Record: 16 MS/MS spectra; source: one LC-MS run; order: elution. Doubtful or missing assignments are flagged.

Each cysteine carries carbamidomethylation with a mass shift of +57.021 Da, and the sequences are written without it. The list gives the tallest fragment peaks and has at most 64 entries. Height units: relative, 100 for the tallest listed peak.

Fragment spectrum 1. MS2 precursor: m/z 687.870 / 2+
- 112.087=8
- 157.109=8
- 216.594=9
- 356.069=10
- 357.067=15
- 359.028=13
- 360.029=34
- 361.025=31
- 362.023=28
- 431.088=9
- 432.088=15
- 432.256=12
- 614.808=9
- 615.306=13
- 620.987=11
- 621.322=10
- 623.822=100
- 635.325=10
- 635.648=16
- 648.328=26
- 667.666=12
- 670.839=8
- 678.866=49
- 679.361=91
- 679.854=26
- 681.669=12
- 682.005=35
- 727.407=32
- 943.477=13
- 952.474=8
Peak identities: 432.256 -> y3, 648.328 -> y5, 727.407 -> b7, 943.477 -> b9, 614.808 -> b11++, 678.866 -> precursor-H2O++, 679.361 -> precursor-NH3++, 112.087 -> imm. R-NH3, 615.306 -> b11++ isotope
Call: RVLAATDTDREK (70%)
Neutral mass: 1373.725 Da

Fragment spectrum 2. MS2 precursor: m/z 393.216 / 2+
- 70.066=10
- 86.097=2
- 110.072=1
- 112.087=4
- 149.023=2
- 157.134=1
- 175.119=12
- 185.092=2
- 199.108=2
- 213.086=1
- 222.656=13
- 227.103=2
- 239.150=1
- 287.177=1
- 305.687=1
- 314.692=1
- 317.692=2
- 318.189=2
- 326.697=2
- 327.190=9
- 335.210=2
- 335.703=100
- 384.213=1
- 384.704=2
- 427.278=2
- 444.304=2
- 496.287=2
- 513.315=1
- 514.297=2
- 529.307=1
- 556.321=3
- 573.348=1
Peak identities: -
Call: unassigned
Neutral mass: 784.417 Da

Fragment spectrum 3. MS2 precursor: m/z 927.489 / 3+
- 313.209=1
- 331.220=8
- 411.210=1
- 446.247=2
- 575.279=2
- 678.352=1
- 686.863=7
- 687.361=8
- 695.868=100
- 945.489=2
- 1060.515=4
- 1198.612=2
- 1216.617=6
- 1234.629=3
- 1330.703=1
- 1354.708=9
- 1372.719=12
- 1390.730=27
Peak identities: -
Call: unidentified
Neutral mass: 2779.445 Da

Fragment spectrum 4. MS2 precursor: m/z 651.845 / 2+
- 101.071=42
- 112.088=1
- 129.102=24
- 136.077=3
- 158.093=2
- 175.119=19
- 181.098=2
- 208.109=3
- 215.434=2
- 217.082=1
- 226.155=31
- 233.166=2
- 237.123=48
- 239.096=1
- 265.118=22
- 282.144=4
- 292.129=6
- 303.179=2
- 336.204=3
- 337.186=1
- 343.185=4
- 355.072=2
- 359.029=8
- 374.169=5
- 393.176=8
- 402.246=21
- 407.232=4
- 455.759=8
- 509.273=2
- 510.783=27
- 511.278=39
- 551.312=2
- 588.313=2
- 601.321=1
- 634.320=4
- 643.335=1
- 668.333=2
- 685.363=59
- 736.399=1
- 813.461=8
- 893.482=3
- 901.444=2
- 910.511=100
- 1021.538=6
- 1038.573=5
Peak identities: 175.119 -> y1, 910.511 -> y8, 455.759 -> y8++, 1038.573 -> y9, 601.321 -> y10++, 265.118 -> b2, 393.176 -> b3, 158.093 -> y1-NH3, 893.482 -> y8-NH3, 1021.538 -> y9-NH3, 510.783 -> y9-H2O++, 511.278 -> y9-NH3++, 668.333 -> b5-H2O, 237.123 -> a2, 643.335 -> precursor-NH3++, 292.129 -> YQ internal, 101.071 -> imm. Q, 112.088 -> imm. R-NH3, 136.077 -> imm. Y
Call: TYQHRGGRTAR (60%)
Neutral mass: 1301.675 Da

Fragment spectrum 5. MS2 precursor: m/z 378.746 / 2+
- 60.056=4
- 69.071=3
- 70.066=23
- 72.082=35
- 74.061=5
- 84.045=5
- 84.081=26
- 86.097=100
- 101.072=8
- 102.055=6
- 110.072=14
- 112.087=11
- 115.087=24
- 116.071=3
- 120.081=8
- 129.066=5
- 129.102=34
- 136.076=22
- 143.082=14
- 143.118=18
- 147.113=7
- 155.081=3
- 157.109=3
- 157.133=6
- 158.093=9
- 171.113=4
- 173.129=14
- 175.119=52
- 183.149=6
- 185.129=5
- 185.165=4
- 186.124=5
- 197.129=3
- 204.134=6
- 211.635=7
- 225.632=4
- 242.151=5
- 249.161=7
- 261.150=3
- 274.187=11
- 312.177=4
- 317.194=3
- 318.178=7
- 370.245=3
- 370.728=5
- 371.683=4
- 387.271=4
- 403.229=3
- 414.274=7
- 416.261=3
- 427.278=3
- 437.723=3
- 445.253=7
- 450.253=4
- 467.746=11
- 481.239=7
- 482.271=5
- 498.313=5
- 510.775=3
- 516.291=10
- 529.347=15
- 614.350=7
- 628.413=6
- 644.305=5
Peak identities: 175.119 -> y1, 274.187 -> y2, 387.271 -> y3, 529.347 -> y5, 157.109 -> y1-H2O, 158.093 -> y1-NH3, 370.245 -> y3-NH3, 72.082 -> imm. V, 86.097 -> imm. L/I, 112.087 -> imm. R-NH3
Call: RAAAIVR (35%)
Neutral mass: 755.477 Da

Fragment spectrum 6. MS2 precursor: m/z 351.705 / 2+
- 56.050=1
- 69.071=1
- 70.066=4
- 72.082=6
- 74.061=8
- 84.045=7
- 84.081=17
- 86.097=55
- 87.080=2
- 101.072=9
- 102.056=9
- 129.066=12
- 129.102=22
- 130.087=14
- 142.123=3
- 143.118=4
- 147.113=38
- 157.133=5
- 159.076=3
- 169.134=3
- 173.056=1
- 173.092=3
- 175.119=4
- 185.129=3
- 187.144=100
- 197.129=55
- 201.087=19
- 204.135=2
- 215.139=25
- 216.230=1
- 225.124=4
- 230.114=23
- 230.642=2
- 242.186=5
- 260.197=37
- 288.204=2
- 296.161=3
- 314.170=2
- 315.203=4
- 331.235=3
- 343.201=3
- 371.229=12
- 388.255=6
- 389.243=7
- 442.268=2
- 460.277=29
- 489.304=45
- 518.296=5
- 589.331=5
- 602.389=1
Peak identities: -
Call: none found
Neutral mass: 701.395 Da

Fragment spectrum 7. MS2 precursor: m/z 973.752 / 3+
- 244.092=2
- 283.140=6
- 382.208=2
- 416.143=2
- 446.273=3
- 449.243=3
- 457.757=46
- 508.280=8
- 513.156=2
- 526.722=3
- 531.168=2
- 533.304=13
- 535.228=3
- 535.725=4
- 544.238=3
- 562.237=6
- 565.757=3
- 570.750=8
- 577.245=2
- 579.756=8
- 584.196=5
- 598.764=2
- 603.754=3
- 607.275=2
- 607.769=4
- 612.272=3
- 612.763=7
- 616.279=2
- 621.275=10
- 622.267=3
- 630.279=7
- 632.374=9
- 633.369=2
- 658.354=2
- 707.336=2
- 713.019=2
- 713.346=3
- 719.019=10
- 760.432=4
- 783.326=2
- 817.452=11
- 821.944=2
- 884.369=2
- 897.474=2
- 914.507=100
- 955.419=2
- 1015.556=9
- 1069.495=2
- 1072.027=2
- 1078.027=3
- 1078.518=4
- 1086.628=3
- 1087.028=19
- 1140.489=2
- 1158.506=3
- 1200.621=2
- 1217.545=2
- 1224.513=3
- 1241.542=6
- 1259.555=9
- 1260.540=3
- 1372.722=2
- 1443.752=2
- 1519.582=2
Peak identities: -
Call: none found
Neutral mass: 2918.234 Da

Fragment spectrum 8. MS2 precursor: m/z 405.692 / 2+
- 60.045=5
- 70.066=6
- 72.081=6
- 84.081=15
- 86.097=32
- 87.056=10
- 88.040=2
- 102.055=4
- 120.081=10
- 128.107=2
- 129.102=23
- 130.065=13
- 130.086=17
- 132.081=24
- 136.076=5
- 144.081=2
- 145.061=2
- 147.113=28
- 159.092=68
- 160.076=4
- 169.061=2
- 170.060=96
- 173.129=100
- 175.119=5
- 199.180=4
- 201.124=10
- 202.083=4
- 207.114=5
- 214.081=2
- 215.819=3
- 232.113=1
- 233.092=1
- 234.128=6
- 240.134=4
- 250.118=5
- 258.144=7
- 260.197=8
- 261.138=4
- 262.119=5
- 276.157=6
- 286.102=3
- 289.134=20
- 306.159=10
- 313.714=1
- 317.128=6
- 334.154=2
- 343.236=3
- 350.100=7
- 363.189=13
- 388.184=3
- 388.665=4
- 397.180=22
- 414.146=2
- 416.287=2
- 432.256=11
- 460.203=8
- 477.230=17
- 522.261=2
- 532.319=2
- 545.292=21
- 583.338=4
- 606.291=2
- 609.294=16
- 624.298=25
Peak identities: 147.113 -> y1, 276.157 -> y2, 432.256 -> y3, 129.102 -> y1-H2O, 130.086 -> y1-NH3, 258.144 -> y2-H2O, 397.180 -> precursor-NH3++, 60.045 -> imm. S, 84.081 -> imm. K-NH3, 102.055 -> imm. E
Call: M(ox)GSSREK (30%)
Neutral mass: 809.369 Da

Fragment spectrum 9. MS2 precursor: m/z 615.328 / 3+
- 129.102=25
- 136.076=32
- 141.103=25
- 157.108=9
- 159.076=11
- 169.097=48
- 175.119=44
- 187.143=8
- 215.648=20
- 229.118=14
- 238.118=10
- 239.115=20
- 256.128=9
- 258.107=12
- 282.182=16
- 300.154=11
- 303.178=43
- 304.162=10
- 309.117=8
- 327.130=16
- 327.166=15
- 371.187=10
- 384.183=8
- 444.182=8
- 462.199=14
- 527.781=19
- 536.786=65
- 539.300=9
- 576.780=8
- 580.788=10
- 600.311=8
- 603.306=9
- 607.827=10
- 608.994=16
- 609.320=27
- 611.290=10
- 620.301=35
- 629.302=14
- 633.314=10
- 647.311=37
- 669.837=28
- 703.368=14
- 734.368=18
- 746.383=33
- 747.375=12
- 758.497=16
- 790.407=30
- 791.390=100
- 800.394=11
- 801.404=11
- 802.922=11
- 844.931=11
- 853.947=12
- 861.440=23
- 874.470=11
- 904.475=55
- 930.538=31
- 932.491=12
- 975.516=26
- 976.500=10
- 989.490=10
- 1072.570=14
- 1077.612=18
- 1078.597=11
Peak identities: -
Call: unassigned
Neutral mass: 1842.962 Da
Several fragments fit a peptide of similar m/z: ASPALGTTVEER [z=2] - 159.076 -> b2, 175.119 -> y1, 256.128 -> b3, 304.162 -> y2, 327.166 -> b4, 734.368 -> y6, 791.390 -> y7, 904.475 -> y8, 975.516 -> y9, 1072.570 -> y10

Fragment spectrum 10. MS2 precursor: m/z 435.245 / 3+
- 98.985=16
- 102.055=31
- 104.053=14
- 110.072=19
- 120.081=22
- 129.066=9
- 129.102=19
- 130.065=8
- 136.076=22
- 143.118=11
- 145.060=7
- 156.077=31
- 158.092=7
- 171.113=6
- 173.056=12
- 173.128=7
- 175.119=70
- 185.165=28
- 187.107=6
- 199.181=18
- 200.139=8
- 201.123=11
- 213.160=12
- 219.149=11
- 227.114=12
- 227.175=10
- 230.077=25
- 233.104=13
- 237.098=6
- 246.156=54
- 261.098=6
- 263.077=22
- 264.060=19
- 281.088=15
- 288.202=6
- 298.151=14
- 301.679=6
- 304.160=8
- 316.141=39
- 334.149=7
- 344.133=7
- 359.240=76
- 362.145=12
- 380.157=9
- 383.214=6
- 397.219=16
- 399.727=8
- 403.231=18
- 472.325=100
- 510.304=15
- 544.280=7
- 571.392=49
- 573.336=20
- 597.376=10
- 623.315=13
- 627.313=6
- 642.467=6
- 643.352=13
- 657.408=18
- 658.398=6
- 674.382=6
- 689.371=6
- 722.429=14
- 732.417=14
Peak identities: 175.119 -> y1, 304.160 -> y2, 403.231 -> y3, 573.336 -> y5, 674.382 -> y6, 158.092 -> y1-NH3, 201.123 -> a2, 102.055 -> imm. E
Call: LDKSSVTGLVER (85%)
Share of listed intensity explained: 15%
Bonds covered: 5 of 11
Species: Frankia alni
Neutral mass: 1302.713 Da

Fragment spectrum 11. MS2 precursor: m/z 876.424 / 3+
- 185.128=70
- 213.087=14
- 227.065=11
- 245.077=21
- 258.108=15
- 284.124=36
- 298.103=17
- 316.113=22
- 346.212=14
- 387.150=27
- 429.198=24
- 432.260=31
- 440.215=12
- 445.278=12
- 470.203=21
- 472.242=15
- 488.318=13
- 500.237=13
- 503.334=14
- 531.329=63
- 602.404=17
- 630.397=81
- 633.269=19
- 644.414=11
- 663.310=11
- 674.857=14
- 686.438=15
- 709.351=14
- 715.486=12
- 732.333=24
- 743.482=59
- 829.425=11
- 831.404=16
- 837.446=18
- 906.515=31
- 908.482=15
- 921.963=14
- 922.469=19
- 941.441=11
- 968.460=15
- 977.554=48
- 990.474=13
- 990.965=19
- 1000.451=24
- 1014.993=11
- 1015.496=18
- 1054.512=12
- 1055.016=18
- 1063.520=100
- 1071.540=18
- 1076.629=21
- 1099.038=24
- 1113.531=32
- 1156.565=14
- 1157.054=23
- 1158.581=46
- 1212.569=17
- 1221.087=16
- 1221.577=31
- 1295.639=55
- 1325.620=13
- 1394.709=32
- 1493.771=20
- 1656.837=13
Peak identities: -
Call: not identified
Neutral mass: 2626.250 Da

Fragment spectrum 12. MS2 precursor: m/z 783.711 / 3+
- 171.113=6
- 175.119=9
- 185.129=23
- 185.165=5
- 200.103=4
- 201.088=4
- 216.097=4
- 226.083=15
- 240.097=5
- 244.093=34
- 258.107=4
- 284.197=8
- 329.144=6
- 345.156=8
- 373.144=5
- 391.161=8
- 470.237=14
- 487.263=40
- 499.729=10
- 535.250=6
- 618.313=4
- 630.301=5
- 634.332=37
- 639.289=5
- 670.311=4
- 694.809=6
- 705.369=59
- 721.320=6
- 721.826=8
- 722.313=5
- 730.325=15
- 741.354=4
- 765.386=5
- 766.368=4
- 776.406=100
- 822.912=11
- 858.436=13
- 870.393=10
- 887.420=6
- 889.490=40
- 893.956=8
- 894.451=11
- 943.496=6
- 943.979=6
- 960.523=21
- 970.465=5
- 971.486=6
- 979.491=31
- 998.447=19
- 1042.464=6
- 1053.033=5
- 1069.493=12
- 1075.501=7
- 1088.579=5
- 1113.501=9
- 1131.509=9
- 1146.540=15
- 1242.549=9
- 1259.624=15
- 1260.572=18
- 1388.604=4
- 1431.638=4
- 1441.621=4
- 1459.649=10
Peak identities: -
Call: no reliable match
Neutral mass: 2348.111 Da

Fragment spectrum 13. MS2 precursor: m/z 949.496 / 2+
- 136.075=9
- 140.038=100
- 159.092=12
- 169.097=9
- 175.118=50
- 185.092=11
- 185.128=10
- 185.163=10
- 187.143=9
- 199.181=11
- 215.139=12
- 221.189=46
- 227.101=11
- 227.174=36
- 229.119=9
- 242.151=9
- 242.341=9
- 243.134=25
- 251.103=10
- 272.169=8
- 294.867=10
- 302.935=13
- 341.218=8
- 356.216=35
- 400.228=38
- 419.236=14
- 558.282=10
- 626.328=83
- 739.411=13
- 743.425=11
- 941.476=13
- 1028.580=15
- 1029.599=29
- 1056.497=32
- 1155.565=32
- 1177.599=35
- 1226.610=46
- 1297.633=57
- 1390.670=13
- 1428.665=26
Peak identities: -
Call: unknown
Neutral mass: 1896.977 Da
Several fragments fit a peptide of similar m/z: LLELMAAVDDSIPEPQR [z=2] - 175.118 -> y1, 227.174 -> b2, 356.216 -> b3, 400.228 -> y3, 626.328 -> y5, 739.411 -> y6, 1056.497 -> y9, 1155.565 -> y10, 1297.633 -> y12

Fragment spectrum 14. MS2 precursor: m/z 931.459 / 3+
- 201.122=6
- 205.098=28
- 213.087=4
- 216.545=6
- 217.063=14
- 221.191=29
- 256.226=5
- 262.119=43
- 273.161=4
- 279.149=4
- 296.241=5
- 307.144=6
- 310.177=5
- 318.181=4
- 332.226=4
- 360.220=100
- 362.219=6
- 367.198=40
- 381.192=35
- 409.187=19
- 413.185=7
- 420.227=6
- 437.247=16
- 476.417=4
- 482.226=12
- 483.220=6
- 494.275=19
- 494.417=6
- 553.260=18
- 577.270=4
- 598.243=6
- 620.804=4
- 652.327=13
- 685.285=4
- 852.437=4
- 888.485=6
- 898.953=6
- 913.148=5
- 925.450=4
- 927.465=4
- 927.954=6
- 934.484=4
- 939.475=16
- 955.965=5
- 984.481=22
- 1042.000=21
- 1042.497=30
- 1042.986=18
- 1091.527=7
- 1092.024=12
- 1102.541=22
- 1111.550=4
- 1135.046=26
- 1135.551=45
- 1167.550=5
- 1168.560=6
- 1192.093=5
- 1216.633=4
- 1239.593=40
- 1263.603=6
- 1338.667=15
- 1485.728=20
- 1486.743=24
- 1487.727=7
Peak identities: -
Call: unknown
Neutral mass: 2791.355 Da

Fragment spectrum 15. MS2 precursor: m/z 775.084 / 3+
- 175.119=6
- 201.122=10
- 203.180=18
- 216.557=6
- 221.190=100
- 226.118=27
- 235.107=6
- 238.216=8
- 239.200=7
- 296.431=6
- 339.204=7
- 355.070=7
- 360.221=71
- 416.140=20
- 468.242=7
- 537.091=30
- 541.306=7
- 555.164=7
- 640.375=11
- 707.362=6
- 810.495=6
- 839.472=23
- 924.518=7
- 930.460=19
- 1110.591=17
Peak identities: -
Call: unknown
Neutral mass: 2322.230 Da

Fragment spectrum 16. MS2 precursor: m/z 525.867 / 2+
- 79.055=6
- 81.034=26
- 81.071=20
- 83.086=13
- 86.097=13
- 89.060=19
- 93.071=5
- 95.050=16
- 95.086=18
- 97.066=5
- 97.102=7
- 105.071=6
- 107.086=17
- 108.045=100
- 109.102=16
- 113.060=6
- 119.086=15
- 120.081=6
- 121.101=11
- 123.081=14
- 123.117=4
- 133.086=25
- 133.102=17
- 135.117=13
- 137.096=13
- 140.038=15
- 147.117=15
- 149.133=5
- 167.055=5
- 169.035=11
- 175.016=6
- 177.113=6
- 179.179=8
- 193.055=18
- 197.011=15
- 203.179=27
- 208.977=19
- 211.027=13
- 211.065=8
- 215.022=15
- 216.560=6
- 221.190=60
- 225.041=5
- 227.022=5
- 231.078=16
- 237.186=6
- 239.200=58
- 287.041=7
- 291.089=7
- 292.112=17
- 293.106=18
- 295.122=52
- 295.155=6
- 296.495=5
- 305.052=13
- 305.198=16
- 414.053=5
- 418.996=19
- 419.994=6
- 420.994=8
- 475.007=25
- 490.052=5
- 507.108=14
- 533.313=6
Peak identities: -
Call: no reliable match
Neutral mass: 1049.719 Da

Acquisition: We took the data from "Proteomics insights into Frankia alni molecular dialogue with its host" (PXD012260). Sample organism: Frankia alni ACN14a. Sample conditions: strain: ACN14a. Enzyme used for proteolysis: trypsin. The mass spectrometer was Q Exactive.